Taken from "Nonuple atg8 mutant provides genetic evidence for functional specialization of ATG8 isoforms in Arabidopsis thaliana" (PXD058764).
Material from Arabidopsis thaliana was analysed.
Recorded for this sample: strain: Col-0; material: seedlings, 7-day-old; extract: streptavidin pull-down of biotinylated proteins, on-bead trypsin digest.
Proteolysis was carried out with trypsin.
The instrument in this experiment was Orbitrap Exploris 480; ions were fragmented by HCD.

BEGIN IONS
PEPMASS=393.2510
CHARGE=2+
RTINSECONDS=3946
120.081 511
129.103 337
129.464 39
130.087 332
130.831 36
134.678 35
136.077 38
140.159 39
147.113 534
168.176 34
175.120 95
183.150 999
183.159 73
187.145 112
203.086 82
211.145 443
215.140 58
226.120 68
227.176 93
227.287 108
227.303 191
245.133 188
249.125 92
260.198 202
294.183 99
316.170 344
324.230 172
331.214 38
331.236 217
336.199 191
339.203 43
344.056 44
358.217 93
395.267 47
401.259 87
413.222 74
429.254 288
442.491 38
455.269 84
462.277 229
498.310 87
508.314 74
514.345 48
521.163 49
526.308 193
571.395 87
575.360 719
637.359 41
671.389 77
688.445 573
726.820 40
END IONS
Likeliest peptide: PLIMALK (confidence 0.50) or PLLMAIK (confidence 0.50)
I/L variants: identical fragment masses.
Observed mass: 784.487 Da
Explained peaks, assuming the first: {"y1-H2O": 129.103, "y1-NH3": 130.087, "y1": 147.113, "a2": 183.150, "internal MA": 203.086, "b2": 211.145, "internal LI": 227.176, "internal IM": 245.133, "y2": 260.198, "internal IMA": 316.170, "b3": 324.230, "y3": 331.236, "internal LIM": 358.217, "internal LIMA": 429.254, "b4": 455.269, "y4": 462.277, "a5": 498.310, "b5": 526.308, "y5": 575.360, "y6": 688.445}